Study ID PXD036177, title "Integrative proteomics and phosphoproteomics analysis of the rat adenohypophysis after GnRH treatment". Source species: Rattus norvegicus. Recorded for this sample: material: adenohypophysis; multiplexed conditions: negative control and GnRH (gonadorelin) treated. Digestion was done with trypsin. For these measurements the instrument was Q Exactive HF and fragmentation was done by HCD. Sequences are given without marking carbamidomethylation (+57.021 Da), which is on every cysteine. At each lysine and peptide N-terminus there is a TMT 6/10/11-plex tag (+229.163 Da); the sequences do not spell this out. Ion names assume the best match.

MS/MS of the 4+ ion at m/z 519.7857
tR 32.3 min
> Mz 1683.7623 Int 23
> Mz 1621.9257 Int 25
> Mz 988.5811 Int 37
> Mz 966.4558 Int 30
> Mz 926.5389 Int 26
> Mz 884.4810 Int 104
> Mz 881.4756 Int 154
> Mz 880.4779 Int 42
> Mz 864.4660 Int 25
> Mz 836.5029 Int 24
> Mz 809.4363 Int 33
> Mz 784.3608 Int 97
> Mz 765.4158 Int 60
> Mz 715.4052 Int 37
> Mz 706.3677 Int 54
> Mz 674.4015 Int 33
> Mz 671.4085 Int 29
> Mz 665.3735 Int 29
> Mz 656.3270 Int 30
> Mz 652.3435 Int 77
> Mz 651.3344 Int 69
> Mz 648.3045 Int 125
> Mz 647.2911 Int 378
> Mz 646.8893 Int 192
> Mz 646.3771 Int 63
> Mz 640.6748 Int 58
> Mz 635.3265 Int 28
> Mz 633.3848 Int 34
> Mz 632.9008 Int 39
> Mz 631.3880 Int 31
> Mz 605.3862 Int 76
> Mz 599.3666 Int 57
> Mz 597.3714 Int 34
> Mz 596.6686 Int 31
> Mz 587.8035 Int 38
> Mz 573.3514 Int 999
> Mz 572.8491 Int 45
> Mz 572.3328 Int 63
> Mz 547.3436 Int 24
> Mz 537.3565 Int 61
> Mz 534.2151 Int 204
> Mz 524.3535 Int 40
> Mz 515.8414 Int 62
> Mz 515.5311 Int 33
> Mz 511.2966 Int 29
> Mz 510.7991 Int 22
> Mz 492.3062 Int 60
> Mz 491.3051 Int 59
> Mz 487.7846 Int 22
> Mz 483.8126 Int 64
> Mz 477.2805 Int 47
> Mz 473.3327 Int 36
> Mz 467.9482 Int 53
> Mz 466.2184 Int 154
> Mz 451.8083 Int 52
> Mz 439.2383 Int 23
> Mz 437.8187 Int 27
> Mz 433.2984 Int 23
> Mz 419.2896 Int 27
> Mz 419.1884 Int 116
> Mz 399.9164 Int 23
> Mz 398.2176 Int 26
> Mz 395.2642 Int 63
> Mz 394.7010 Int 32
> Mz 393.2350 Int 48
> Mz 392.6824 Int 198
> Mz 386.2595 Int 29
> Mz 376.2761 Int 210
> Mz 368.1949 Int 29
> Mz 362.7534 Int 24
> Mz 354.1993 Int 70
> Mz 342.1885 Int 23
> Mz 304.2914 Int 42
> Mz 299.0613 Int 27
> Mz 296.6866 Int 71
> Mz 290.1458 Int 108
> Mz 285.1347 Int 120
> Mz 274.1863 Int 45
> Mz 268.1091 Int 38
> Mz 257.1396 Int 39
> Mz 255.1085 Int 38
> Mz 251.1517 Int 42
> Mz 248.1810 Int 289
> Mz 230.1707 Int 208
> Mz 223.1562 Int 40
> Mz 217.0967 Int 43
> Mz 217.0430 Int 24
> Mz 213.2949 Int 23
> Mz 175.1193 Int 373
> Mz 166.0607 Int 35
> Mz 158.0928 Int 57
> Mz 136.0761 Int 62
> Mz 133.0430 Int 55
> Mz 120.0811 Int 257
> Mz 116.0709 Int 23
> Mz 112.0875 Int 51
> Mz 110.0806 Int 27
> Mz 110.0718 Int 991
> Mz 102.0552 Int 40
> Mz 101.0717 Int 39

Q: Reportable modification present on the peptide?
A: Modifications to report: none.

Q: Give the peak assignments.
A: y1 +R = 175.1193 | y2 +D = 290.1458 | y3 +E = 419.1884 | y4 +D = 534.2151 | y5 +L = 647.2911 | y6 +H = 784.3608 | y6(2+) = 392.6824 | y7(2+) +F = 466.2184 | b3(2+) +KTT = 395.2642 | b4(2+) +L = 451.8083 | b5(2+) +Q = 515.8414 | b6(2+) +D = 573.3514 | b7(2+) +F = 646.8893 | b8(2+) +H = 715.4052 | b8(3+) = 477.2805 | y1-NH3 = 158.0928 | b3-H2O(2+) = 386.2595 | precursor-NH3(4+) = 515.5311 | internal HL-CO = 223.1562 | internal HL = 251.1517 | internal FH-CO = 257.1396 | internal FH = 285.1347 | internal FHL = 398.2176 | Q immonium = 101.0717 | E immonium = 102.0552 | H immonium = 110.0718 | R-NH3 immonium = 112.0875 | F immonium = 120.0811 | cleaved tag = 230.1707

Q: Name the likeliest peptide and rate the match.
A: KTTLQDFHLDEDR
Assignment confidence: 99%
Next best: -

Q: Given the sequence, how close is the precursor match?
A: Since the calculated m/z is 519.7836, the error works out to +4.0 ppm.